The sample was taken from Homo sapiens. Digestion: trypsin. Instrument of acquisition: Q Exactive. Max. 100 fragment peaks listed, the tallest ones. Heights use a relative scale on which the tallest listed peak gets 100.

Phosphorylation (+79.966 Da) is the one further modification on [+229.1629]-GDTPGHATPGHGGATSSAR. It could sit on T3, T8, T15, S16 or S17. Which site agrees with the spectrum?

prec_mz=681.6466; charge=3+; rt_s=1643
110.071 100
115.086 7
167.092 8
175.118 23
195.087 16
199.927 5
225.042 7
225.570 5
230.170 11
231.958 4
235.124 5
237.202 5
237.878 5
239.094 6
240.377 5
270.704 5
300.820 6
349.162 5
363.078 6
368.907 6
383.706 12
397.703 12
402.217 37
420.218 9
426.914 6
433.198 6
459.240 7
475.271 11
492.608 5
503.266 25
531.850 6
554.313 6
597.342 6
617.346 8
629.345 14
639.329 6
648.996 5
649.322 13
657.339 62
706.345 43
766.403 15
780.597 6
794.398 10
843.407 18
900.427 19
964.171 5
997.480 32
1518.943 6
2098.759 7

b6²⁺ at 397.703, b5 at 657.339 and b6 at 794.398: consistent with T8, not with T3. y8 at 706.345, y10 at 900.427 and y11 at 997.480 can be matched with the modification on T8, but not with it on T15. Localization to T8 is in line with y8 at 706.345, y10 at 900.427 and y11 at 997.480; localization to S16 is not. Assigned site T8: [+229.1629]-GDTPGHAT[+79.9663]PGHGGATSSAR.

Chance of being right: 99%
Ion assignments:
110.071 → immonium H
657.339 → b5
706.345 → y8
402.217 → b2
997.480 → y11
503.266 → b3
175.118 → y1
900.427 → y10
843.407 → y9
195.087 → internal GH
766.403 → a6
629.345 → a5
649.322 → y7
397.703 → b6²⁺
230.170 → cleaved tag
475.271 → a3
794.398 → b6
420.218 → y4
167.092 → internal GH-CO
639.329 → b5-H2O
349.162 → internal PGHG